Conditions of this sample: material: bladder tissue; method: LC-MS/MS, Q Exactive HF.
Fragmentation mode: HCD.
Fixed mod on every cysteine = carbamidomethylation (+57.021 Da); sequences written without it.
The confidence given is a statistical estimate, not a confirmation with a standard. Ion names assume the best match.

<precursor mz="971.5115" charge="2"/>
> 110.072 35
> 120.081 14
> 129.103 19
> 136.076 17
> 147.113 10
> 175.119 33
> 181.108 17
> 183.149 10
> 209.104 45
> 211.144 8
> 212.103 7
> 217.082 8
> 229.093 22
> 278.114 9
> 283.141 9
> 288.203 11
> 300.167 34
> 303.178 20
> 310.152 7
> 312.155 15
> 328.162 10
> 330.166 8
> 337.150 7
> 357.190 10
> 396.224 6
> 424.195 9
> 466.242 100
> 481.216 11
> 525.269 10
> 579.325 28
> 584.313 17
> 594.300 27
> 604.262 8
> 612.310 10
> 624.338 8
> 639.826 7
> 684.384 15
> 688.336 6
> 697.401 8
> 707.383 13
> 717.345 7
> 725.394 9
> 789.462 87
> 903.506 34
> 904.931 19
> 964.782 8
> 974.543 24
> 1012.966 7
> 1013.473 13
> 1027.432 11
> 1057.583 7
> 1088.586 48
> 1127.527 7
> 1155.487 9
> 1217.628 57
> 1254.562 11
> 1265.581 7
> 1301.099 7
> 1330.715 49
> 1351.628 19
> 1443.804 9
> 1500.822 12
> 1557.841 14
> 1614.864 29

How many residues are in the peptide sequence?
Its length is 20 residues.

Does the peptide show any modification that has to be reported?
No modification to report.

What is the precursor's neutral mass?
1941.008 Da, from (m/z − 1.00728) × 2.

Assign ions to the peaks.
136.076 [Y immonium] | 175.119 [y1] | 183.149 [internal PL-CO] | 211.144 [internal PL] | 212.103 [internal NP] | 229.093 [b4] | 283.141 [internal ANP] | 300.167 [a5] | 303.178 [y2] | 310.152 [b5-H2O] | 328.162 [b5] | 396.224 [internal ANPL] | 424.195 [b7-H2O] | 466.242 [y3] | 481.216 [b8-H2O] | 579.325 [y4] | 584.313 [a9] | 594.300 [b9-H2O] | 612.310 [b9] | 697.401 [a10] | 707.383 [b10-H2O] | 725.394 [b10] | 789.462 [y6] | 903.506 [y7] | 974.543 [y8] | 1088.586 [y9] | 1217.628 [y10] | 1330.715 [y11] | 1443.804 [y12] | 1500.822 [y13] | 1557.841 [y14] | 1614.864 [y15]

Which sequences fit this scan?
GGGGVGGGLLENANPLIYQR
Assignment confidence: 0.99
Runners-up: none in contention